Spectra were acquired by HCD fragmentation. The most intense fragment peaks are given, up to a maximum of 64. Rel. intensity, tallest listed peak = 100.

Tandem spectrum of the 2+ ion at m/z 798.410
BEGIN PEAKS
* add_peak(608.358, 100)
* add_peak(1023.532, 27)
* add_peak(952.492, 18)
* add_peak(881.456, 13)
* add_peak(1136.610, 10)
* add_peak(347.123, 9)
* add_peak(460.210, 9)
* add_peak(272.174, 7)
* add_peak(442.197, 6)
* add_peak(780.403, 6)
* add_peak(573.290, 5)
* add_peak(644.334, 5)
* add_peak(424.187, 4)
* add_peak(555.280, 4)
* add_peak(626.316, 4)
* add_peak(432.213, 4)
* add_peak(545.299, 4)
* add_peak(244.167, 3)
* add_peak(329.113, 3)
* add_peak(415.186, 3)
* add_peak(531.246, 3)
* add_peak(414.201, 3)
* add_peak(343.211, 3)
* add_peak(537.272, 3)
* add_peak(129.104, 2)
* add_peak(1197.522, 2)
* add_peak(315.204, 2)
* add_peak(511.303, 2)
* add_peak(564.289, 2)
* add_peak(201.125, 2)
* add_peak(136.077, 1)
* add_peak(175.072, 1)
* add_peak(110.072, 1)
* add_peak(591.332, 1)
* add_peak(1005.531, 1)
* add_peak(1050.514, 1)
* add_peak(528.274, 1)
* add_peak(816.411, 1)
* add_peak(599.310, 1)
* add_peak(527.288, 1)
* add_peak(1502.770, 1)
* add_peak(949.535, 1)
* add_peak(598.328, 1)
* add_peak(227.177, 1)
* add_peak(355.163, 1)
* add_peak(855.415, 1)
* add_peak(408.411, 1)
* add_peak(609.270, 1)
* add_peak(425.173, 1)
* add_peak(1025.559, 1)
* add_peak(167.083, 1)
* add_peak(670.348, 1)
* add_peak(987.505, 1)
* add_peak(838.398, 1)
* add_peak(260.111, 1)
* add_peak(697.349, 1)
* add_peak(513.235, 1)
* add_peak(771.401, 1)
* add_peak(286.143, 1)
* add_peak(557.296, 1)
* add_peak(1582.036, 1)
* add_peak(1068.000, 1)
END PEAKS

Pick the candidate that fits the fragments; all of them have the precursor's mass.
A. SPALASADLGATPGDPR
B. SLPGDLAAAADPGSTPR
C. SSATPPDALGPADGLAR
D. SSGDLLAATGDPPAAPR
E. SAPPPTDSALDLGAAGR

Answer: D
Ion types: b and y; matched: 3 for A, 2 for B, 2 for C, 15 for D and 0 for E.

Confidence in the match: 99%
Assignments: y2+ = 272.174, y3+ = 343.211, y5+ = 511.303, y6+ = 608.358, y8+ = 780.403, y9+ = 881.456, y10+ = 952.492, y11+ = 1023.532, y12+ = 1136.610, b2+ = 175.072, b4+ = 347.123, b5+ = 460.210, b6+ = 573.290, b7+ = 644.334, b9+ = 816.411, y6-NH3+ = 591.332, y11-H2O+ = 1005.531, b4-H2O+ = 329.113, b5-H2O+ = 442.197, b6-H2O+ = 555.280, b7-H2O+ = 626.316, b8-H2O+ = 697.349, b10-H2O+ = 855.415, a5+ = 432.213, a6+ = 545.299, int(LL) = 227.177, int(GDL) = 286.143